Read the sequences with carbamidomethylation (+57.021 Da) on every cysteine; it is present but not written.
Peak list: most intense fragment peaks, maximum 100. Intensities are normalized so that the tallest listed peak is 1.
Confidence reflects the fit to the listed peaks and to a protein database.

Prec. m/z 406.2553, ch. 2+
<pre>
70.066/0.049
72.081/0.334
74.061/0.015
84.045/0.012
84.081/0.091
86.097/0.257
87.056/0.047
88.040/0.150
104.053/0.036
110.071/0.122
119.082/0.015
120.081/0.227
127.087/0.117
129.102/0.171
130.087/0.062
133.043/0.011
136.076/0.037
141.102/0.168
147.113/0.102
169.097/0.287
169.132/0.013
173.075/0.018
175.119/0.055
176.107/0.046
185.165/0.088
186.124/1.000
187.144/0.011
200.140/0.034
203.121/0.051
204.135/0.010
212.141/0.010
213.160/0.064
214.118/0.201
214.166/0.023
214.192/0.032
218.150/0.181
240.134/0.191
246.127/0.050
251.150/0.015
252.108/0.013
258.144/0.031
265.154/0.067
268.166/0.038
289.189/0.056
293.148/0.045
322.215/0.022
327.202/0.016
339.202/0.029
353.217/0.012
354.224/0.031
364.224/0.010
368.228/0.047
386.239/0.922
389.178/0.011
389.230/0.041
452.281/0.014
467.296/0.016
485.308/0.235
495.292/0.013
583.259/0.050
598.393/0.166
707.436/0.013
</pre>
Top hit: NVIVPAAK
Assignment confidence: 99%
Molecular formula: C37H66N10O10
Precursor mass error: -0.4 ppm
Cleavages seen: 6 of 7
Precursor neutral mass: 810.496 Da
Residues whose order the peaks leave open: N1-V2
Fragment ions: a2 (186.124) | y4 (386.239) | Imm-V (72.081) | int. PA (169.097) | Imm-L/I (86.097) | y5 (485.308) | b2 (214.118) | int. PAA (240.134) | y2 (218.150) | y1-H2O (129.102) | int. PA-CO (141.102) | y6 (598.393) | y1 (147.113) | Imm-K-NH3 (84.081) | int. VI-CO (185.165) | int. VI (213.160) | y1-NH3 (130.087) | y3 (289.189) | Imm-P (70.066) | a1 (87.056) | y4-H2O (368.228) | int. VPA (268.166) | y2-H2O (200.140) | int. VPAA (339.202) | b3 (327.202)

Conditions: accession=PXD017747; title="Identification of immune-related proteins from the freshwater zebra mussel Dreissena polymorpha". The sample was prepared from Dreissena polymorpha. The proteins underwent trypsin digestion. Run on Q Exactive HF.